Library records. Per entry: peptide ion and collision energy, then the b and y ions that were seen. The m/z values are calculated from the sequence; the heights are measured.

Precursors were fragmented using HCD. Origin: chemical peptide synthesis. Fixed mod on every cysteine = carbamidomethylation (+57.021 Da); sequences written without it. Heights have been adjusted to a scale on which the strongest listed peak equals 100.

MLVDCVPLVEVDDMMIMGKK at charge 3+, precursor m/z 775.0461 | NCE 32
{1605.805, 23} "y14"
{1395.668, 11} "y12"
{1296.600, 27} "y11"
{1167.557, 18} "y10"
{1068.489, 26} "y9"
{990.469, 4} "y17++"
{953.462, 3} "y8"
{928.463, 8} "b8"
{852.940, 11} "y15++"
{838.435, 16} "y7"
{803.406, 65} "y14++"
{718.326, 13} "b6"
{707.394, 9} "y6"
{698.338, 13} "y12++"
{619.258, 4} "b5"
{576.354, 10} "y5"
{463.270, 34} "y4"
{459.227, 5} "b4"
{344.200, 12} "b3"
{332.229, 16} "y3"
{275.208, 3} "y2"
{245.132, 100} "b2"
{147.113, 15} "y1"

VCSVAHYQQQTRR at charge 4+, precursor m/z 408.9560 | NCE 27
{687.355, 25} "y11++"
{643.839, 39} "y10++"
{594.305, 100} "y9++"
{558.786, 48} "y8++"
{511.916, 99} "y12+++"
{490.257, 51} "y7++"
{458.573, 53} "y11+++"
{429.562, 9} "y10+++"
{408.725, 21} "y6++"
{396.539, 23} "y9+++"
{372.860, 18} "y8+++"
{347.138, 7} "b3"
{344.696, 2} "y5++"
{327.655, 1} "b6++"
{260.106, 7} "b2"
{175.119, 13} "y1"

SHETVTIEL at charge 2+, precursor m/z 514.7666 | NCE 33
{897.431, 19} "b8"
{768.389, 26} "b7"
{655.305, 100} "b6"
{554.257, 49} "b5"
{475.276, 1} "y4"
{455.188, 52} "b4"
{449.219, 3} "b8++"
{384.698, 1} "b7++"
{374.229, 2} "y3"
{354.141, 55} "b3"
{328.156, 8} "b6++"
{261.145, 17} "y2"
{225.098, 51} "b2"
{132.102, 99} "y1"

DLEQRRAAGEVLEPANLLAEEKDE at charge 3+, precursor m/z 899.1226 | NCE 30
{1228.606, 8} "y11"
{1217.140, 2} "b22++"
{1153.093, 45} "b21++"
{1088.572, 49} "b20++"
{1024.050, 42} "b19++"
{988.532, 51} "b18++"
{946.473, 3} "y8"
{931.990, 58} "b17++"
{875.448, 80} "b16++"
{833.389, 7} "y7"
{818.426, 27} "b15++"
{782.908, 2} "b14++"
{734.381, 100} "b13++"
{720.305, 14} "y6"
{669.860, 19} "b12++"
{649.268, 12} "y5"
{614.806, 2} "y11++"
{613.318, 7} "b11++"
{563.784, 18} "b10++"
{520.225, 21} "y4"
{399.714, 2} "b6++"
{391.182, 43} "y3"
{263.087, 6} "y2"

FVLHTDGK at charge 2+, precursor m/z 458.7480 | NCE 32
{769.420, 18} "y7"
{713.362, 11} "b6"
{670.352, 100} "y6"
{598.335, 3} "b5"
{557.268, 75} "y5"
{497.287, 7} "b4"
{420.209, 76} "y4"
{385.214, 15} "y7++"
{360.228, 1} "b3"
{335.680, 34} "y6++"
{319.161, 19} "y3"
{279.138, 28} "y5++"
{247.144, 63} "b2"
{204.134, 85} "y2"
{147.113, 21} "y1"

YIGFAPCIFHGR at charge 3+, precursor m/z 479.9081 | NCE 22
{957.472, 2} "y8"
{886.435, 15} "y7"
{809.365, 1} "b7"
{789.382, 2} "y6"
{637.827, 8} "y11++"
{629.352, 2} "y5"
{581.285, 100} "y10++"
{552.774, 4} "y9++"
{552.282, 1} "b5"
{516.268, 4} "y4"
{481.245, 1} "b4"
{479.240, 21} "y8++"
{443.721, 50} "y7++"
{395.195, 1} "y6++"
{369.199, 2} "y3"
{334.176, 2} "b3"
{277.155, 14} "b2"
{258.638, 1} "y4++"
{232.140, 2} "y2"
{175.119, 1} "y1"

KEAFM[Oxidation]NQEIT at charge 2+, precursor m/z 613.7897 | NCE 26
{1107.514, 15} "b9"
{994.430, 100} "b8"
{865.387, 18} "b7"
{737.329, 7} "b6"
{623.286, 10} "b5"
{604.294, 2} "y5"
{554.261, 9} "b9++"
{497.719, 66} "b8++"
{476.250, 8} "b4"
{433.197, 25} "b7++"
{369.168, 4} "b6++"
{362.192, 2} "y3"
{329.182, 8} "b3"
{258.145, 2} "b2"
{233.150, 22} "y2"
{120.066, 18} "y1"

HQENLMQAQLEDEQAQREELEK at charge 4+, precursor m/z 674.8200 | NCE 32
{1002.521, 9} "y8"
{972.469, 17} "y16++"
{952.431, 8} "b8"
{908.440, 48} "y15++"
{881.393, 14} "b7"
{872.921, 12} "y14++"
{808.892, 41} "y13++"
{753.335, 41} "b6"
{752.350, 36} "y12++"
{687.828, 15} "y11++"
{647.325, 9} "y5"
{630.315, 18} "y10++"
{622.294, 100} "b5"
{565.794, 6} "y9++"
{509.210, 31} "b4"
{389.239, 8} "y3"
{377.171, 10} "b6++"
{276.155, 12} "y2"
{266.125, 8} "b2"
{147.113, 29} "y1"

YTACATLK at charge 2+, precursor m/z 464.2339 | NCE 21
{781.355, 1} "b7"
{764.397, 36} "y7"
{663.349, 100} "y6"
{592.312, 14} "y5"
{432.282, 4} "y4"
{382.702, 4} "y7++"
{361.245, 2} "y3"
{336.155, 1} "b3"
{332.178, 3} "y6++"
{265.118, 46} "b2"
{260.197, 2} "y2"
{147.113, 6} "y1"

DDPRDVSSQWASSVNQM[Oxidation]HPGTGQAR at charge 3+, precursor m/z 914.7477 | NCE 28
{1772.783, 5} "b16"
{1485.686, 8} "y14"
{1212.554, 7} "y11"
{1098.511, 6} "y10"
{1000.433, 12} "b9"
{970.452, 10} "y9"
{823.417, 27} "y8"
{778.865, 7} "y15++"
{743.347, 8} "y14++"
{698.310, 9} "b6"
{686.358, 100} "y7"
{629.278, 5} "b11++"
{606.781, 8} "y11++"
{589.305, 6} "y6"
{431.236, 9} "y4"
{412.212, 11} "y8++"
{343.683, 6} "y7++"
{175.119, 9} "y1"

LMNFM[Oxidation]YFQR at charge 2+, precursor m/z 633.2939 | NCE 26
{1152.496, 11} "y8"
{1091.469, 1} "b8"
{1021.456, 100} "y7"
{963.410, 2} "b7"
{907.413, 39} "y6"
{816.342, 2} "b6"
{760.345, 35} "y5"
{653.279, 3} "b5"
{613.309, 33} "y4"
{576.752, 19} "y8++"
{511.232, 20} "y7++"
{506.243, 5} "b4"
{454.210, 8} "y6++"
{450.246, 16} "y3"
{359.175, 19} "b3"
{303.178, 12} "y2"
{245.132, 29} "b2"
{175.119, 12} "y1"

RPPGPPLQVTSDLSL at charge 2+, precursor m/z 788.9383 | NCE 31
{1445.775, 2} "b14"
{1420.768, 1} "y14"
{1358.743, 21} "b13"
{1323.715, 2} "y13"
{1245.659, 100} "b12"
{1169.641, 3} "y11"
{1130.632, 12} "b11"
{1043.600, 26} "b10"
{942.552, 56} "b9"
{843.484, 67} "b8"
{734.393, 1} "y7"
{723.391, 27} "b14++"
{715.425, 25} "b7"
{679.875, 35} "b13++"
{635.325, 2} "y6"
{623.333, 56} "b12++"
{602.341, 1} "b6"
{565.819, 4} "b11++"
{522.303, 50} "b10++"
{505.288, 4} "b5"
{471.780, 55} "b9++"
{447.245, 1} "y4"
{422.245, 50} "b8++"
{408.235, 14} "b4"
{358.216, 6} "b7++"
{351.214, 1} "b3"
{332.218, 4} "y3"
{254.161, 14} "b2"
{219.134, 42} "y2"
{132.102, 10} "y1"

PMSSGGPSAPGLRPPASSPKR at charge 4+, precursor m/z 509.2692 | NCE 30
{859.968, 3} "y18++"
{839.473, 3} "y8"
{816.452, 5} "y17++"
{787.942, 2} "y16++"
{774.385, 9} "b17++"
{759.431, 6} "y15++"
{710.905, 16} "y14++"
{701.292, 3} "b8"
{667.389, 10} "y13++"
{631.870, 100} "y12++"
{583.344, 23} "y11++"
{574.331, 4} "y5"
{554.833, 2} "y10++"
{517.208, 11} "b6"
{506.623, 4} "y15+++"
{421.582, 33} "y12+++"
{400.267, 4} "y3"
{316.133, 2} "b3"
{229.101, 4} "b2"
{175.119, 10} "y1"

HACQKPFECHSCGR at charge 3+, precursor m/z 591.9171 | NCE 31
{1277.551, 6} "y10"
{1149.456, 63} "y9"
{1052.404, 12} "y8"
{998.451, 7} "b8"
{905.335, 26} "y7"
{869.409, 3} "b7"
{818.843, 91} "y13++"
{800.316, 4} "b13++"
{783.324, 100} "y12++"
{776.293, 35} "y6"
{771.805, 4} "b12++"
{703.309, 7} "y11++"
{691.790, 3} "b11++"
{648.274, 16} "b10++"
{639.279, 29} "y10++"
{625.287, 23} "b5"
{616.262, 30} "y5"
{579.745, 10} "b9++"
{575.232, 65} "y9++"
{499.729, 10} "b8++"
{497.193, 14} "b4"
{479.203, 38} "y4"
{453.171, 8} "y7++"
{435.208, 6} "b7++"
{392.171, 11} "y3"
{388.650, 24} "y6++"
{369.134, 8} "b3"
{361.674, 9} "b6++"
{308.635, 15} "y5++"
{232.140, 5} "y2"
{209.103, 92} "b2"
{175.119, 4} "y1"